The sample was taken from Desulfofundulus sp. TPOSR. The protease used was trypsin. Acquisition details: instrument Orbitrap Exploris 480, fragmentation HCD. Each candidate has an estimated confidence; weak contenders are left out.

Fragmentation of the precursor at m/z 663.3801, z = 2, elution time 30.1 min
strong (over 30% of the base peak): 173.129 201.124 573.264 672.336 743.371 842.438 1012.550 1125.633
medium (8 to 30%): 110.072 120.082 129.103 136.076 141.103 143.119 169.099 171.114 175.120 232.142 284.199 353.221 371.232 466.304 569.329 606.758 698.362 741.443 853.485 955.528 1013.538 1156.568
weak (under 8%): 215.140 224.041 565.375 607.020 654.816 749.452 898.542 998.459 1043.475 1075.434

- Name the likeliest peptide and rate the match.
  TVIGLVAVPEDGR
Confidence: 99%
Could also be: none found

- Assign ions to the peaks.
  y7 743.37; y8 842.44; y5 573.26; y10 1012.55; b2 201.12; a2 173.13; y6 672.34; y11 1125.63; y2 232.14; b4 371.23; y9 955.53; internal IGL 284.20; b4-H2O 353.22; b5-H2O 466.30; y1 175.12; internal IG 171.11; internal IG-CO 143.12; b6-H2O 565.38

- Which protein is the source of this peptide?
  Cell division protein FtsA (SAMN02745219_00166, A0A1M6AJ47, Desulfofundulus thermosubterraneus), residues 20 to 32.

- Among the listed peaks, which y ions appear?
  y1, y2, y5, y6, y7, y8, y9, y10 and y11.

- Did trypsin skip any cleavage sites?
  Zero missed sites.

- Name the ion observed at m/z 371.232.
  You are looking at b4 at m/z 371.232, which corresponds to the first 4 residues (TVIG), charge 1+.